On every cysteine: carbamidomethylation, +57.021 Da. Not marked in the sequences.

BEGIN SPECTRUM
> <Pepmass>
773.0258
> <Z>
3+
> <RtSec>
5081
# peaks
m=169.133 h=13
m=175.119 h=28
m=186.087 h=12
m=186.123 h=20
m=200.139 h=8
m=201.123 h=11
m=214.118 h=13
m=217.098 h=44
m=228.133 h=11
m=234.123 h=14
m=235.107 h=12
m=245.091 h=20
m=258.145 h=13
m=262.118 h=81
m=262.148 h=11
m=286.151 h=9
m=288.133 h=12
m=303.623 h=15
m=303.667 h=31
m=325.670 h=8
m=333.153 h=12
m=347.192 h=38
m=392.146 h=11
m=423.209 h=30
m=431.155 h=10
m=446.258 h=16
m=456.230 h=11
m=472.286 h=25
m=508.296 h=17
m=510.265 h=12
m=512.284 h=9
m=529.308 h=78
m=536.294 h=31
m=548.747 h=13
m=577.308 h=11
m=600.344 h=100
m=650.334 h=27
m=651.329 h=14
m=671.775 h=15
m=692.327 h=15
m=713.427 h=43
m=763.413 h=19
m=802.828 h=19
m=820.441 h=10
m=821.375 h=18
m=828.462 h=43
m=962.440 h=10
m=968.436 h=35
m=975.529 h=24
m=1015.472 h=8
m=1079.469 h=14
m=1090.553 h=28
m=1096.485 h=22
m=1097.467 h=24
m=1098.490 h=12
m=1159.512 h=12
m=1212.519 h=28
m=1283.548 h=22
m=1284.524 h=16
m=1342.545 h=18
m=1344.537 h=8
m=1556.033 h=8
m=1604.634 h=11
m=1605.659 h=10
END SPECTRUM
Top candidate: not identified
Neutral mass: 2316.056 Da

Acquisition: Organisms in this study: Caenorhabditis elegans and Homo sapiens. Cleaved with trypsin. Precursors were fragmented using HCD; instrument: Q Exactive HF.